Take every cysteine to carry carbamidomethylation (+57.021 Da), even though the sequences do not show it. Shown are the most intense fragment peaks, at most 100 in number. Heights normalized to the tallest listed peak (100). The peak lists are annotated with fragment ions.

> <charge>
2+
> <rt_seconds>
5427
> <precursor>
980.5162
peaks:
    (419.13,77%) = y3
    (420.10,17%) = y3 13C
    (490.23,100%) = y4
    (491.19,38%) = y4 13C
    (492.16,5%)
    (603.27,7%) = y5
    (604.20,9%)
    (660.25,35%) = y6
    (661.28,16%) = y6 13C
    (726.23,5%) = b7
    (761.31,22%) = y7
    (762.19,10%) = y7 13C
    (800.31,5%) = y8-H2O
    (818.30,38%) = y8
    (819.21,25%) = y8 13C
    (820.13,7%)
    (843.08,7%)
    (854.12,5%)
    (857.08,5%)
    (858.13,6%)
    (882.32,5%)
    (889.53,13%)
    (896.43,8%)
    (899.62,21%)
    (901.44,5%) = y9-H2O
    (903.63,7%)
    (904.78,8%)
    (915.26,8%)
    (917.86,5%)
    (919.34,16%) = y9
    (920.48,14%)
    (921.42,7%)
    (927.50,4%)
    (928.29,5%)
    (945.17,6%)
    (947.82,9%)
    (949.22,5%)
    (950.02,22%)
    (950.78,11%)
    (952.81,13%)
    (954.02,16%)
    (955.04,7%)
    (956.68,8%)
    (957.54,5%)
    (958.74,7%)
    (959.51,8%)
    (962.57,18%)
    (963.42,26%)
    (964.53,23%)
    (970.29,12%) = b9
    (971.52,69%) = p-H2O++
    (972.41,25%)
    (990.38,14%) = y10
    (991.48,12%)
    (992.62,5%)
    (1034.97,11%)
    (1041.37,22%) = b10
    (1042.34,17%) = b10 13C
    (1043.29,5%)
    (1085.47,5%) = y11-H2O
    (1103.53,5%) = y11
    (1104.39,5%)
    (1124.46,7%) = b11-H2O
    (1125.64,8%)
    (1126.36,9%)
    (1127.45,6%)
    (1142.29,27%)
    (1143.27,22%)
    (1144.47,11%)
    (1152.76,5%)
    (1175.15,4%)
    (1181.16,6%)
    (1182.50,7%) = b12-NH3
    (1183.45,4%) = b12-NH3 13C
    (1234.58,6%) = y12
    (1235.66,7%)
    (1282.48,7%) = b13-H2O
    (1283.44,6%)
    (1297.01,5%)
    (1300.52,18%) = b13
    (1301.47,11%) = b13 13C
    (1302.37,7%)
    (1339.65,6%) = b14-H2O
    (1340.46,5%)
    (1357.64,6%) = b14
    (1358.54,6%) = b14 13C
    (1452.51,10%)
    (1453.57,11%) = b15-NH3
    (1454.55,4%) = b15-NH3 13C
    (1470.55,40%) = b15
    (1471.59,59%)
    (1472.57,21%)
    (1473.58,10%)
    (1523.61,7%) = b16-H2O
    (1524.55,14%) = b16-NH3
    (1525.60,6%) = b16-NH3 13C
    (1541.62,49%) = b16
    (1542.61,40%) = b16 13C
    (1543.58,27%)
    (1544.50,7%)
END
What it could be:
#1 DPN(deam)ATIIMLATGTGIAPFR	fairly high
Modifications: deamidation on N3; Molecular formula: C87H142N22O27S; Monoisotopic mass: 1959.0135 Da; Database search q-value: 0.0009; Measured neutral mass: 1959.018 Da; Order taken from the database: D1-I7, P17-R19

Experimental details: Protein digestion was performed with trypsin. The data were collected using CID fragmentation. Fragment tolerance: 0.5 m/z.